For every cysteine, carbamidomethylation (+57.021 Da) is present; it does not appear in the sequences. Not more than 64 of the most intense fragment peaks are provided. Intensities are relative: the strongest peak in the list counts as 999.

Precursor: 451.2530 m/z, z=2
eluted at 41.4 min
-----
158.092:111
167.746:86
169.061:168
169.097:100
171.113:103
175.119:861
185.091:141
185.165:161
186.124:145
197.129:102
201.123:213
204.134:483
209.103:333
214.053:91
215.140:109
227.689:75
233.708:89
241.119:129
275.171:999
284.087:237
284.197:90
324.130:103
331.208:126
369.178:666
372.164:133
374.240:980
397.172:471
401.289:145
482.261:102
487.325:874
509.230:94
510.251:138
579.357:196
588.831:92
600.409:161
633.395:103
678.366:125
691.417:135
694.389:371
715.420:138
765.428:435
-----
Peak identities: y_2 at 204.13; y_3 at 275.17; y_4 at 374.24; y_5 at 487.33; y_6 at 600.41; y_2-H2O at 186.12; b_2-H2O at 169.06; b_3-H2O at 284.09; b_4-H2O at 397.17; b_5-H2O at 510.25; int. VA at 171.11; int. IVA at 284.20
Assignment: EGDIIVAGK - firm
Formula: C39H68N10O14
Bond coverage: 5 of 8
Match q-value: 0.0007
Residues whose order the peaks leave open: E1-D3, G8-K9

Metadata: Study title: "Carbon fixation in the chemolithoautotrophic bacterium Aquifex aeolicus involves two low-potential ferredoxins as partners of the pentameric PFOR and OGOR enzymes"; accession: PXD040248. organism=Aquifex aeolicus. The digest was prepared with trypsin. Tandem mass spectra were obtained on Q Exactive by means of HCD fragmentation.